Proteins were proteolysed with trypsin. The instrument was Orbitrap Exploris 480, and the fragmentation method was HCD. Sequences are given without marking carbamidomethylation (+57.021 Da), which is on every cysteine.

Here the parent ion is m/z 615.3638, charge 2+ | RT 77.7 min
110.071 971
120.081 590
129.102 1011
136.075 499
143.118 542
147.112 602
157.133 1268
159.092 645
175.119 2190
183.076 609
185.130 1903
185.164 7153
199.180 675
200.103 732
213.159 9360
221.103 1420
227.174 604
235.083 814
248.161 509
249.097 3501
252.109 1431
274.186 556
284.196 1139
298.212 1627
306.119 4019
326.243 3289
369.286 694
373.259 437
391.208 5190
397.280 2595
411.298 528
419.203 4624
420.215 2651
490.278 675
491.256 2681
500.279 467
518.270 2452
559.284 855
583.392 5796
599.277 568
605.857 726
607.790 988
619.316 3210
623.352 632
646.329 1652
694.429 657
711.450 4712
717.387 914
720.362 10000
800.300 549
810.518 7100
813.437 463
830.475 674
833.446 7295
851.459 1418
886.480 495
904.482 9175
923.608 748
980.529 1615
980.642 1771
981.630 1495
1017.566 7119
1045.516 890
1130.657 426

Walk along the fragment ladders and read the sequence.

At charge 2+, a precursor m/z of 615.3638 gives a neutral mass of 1228.713 Da.

y series, C-terminal end first, starting from the mass of water plus a proton (19.018):
y1 175.119: +156.101 = R
y(n) 420.215: +245.096 = a gap consistent with M + N
y(n) 491.256: +71.041 = A
y(n) 619.316: +128.060 = Q
y(n) 720.362: +101.046 = T
y(n) 833.446: +113.084 = L/I
y(n) 904.482: +71.036 = A
y(n) 1017.566: +113.084 = L/I
y(n) 1130.657: +113.091 = L/I
Intact peptide (MH+) less the final y ion: 99.06 = V

In the b series, reading runs from the N-terminus and begins at a proton (1.007):
b2 213.159: +212.152 = a gap consistent with L/I + V
b3 326.243: +113.084 = L/I
b4 397.280: +71.037 = A

These steps get as far as VLLALTQA<gap 245.096>R, leaving the gaps open. Mass does not tell L from I, so L stands for either.

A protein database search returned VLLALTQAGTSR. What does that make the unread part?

GTS weighs 245.101, for the gap of 245.096.
Its calculated mass is 1228.714 Da, and the precursor gives 1228.713.

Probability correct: 99%
Peak annotations: 175.119 [y1], 420.215 [y4], 491.256 [y5], 619.316 [y6], 720.362 [y7], 833.446 [y8], 904.482 [y9], 1017.566 [y10], 1130.657 [y11], 213.159 [b2], 326.243 [b3], 397.280 [b4], 886.480 [y9-H2O], 500.279 [y10-H2O++], 185.164 [a2], 369.286 [a4], 157.133 [LA-CO internal], 185.130 [LA internal], 199.180 [LL-CO internal], 200.103 [QA internal], 227.174 [LL internal], 298.212 [LLA internal], 411.298 [LLAL internal]